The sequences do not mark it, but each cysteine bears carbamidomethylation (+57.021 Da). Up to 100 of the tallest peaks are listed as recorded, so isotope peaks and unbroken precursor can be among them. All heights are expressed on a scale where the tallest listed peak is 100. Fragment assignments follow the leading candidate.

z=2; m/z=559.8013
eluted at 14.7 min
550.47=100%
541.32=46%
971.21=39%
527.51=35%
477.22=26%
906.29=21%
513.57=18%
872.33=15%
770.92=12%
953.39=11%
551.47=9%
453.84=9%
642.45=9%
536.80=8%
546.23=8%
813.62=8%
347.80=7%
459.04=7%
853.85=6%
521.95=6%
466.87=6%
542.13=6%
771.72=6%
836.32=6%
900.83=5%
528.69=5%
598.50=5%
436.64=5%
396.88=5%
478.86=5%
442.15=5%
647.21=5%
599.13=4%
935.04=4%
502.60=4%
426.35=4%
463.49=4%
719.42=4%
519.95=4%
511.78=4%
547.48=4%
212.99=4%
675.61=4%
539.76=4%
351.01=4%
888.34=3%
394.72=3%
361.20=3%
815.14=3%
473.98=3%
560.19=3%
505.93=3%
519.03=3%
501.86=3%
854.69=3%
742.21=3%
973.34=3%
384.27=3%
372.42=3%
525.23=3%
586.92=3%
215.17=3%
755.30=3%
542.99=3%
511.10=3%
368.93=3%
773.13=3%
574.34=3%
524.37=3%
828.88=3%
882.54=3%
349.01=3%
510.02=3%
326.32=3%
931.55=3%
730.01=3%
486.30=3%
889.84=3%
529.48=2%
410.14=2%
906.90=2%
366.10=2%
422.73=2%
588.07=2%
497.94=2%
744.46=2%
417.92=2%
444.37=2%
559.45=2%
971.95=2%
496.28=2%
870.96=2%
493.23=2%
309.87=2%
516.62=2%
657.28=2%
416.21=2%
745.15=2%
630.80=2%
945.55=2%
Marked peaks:
477.22 y4
906.29 y8
453.84 y8^2
442.15 b4
513.57 b5
642.45 b6
872.33 b8
971.21 b9
496.28 b5-NH3
953.39 b9-H2O
550.47 precursor-H2O^2
Leading candidate: VLTKAEETVE (prob. 99%)
Molecular formula: C48H83N11O19 | Precursor error: +1.2 ppm | Intensity explained: 38% | Backbone bonds with an ion: 6 of 9 | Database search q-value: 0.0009 | Organism: Trichococcus patagoniensis | Residues whose order the peaks leave open: V1-L2, T3-K4, E7-T8

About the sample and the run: Material from Trichococcus patagoniensis was analysed. Sample details: strain: DSM 18806T; material: cells; treatment: growth at 30 °C; extract: French press lysate, in-gel tryptic digest; fraction: gel slice d. The digesting enzyme was trypsin. Which instrument and fragmentation? LTQ Orbitrap and CID. The fragment scans are low resolution (about ±0.5 m/z).